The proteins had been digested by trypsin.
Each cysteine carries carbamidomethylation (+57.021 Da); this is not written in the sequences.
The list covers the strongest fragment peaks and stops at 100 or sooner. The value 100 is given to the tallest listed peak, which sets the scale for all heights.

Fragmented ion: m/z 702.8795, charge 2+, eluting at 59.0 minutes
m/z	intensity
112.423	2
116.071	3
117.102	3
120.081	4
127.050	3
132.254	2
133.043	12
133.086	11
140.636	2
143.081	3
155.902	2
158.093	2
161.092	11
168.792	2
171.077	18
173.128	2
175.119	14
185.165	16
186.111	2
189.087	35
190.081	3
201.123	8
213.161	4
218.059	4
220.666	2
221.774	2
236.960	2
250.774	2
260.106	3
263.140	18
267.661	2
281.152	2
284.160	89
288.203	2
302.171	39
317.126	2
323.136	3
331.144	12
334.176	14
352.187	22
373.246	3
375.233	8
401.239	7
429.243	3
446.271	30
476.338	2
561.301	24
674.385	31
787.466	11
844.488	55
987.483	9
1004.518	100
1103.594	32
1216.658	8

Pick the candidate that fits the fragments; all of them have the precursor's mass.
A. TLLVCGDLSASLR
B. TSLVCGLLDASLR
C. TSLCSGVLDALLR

Answer: B
Number of matched b and y ions: 4 for A, 14 for B and 6 for C.

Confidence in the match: secure, 99%
Fragment ions: 133.04 imm C(cam); 158.09 y1-NH3; 161.09 a2; 171.08 b2-H2O; 173.13 int. SL-CO; 175.12 y1; 185.17 int. LV-CO; 189.09 b2; 201.12 int. SL; 213.16 int. LV; 218.06 int. CG; 260.11 int. VC; 284.16 b3-H2O; 288.20 y2; 302.17 b3; 317.13 int. VCG; 331.14 int. CGL; 373.25 a4; 375.23 y3; 401.24 b4; 429.24 y4-NH3; 446.27 y4; 561.30 y5; 674.39 y6; 787.47 y7; 844.49 y8; 987.48 y9-NH3; 1004.52 y9; 1103.59 y10; 1216.66 y11